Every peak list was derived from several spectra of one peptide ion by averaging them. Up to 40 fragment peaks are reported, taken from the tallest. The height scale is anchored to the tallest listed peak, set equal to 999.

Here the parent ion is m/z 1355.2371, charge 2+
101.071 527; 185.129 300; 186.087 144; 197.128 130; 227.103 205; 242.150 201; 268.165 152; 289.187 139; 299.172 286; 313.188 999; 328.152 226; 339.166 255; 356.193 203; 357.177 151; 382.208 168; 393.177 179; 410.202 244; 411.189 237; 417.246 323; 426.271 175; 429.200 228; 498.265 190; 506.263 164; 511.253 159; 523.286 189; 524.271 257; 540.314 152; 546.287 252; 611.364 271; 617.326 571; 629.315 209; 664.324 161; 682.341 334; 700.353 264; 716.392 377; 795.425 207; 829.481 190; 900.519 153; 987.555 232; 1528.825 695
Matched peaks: 289.187 (y3+) | 417.246 (y4+) | 546.287 (y5+) | 617.326 (y6+) | 716.392 (y7+) | 829.481 (y8+) | 900.519 (y9+) | 987.555 (y10+) | 1528.825 (y15+) | 185.129 (b2+) | 313.188 (b3+) | 426.271 (b4+) | 540.314 (b5+) | 523.286 (b5-NH3+) | 186.087 (int. NA) | 227.103 (int. PE) | 242.150 (int. QL) | 299.172 (int. LNA) | 328.152 (int. PET) | 339.166 (int. QVE-H2O) | 356.193 (int. QLN) | 357.177 (int. QVE) | 429.200 (int. PETT) | 629.315 (int. PETTLS) | 101.071 (Q immonium)
Match: LAQLNATQVEIPETTLSALVAEQAAK, near certain, 99%
PTMs: none | Molecular formula: C118H201N31O41 | Cleavages seen: 13 of 25 | Protein: Enterobactin synthase component F (entF, P11454) | Taxon: Escherichia coli | Order taken from the database: L1-A2, A6-I11, P12-L16, A24-K26

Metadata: Organism(s): Escherichia coli. Note that fragmentation was by HCD.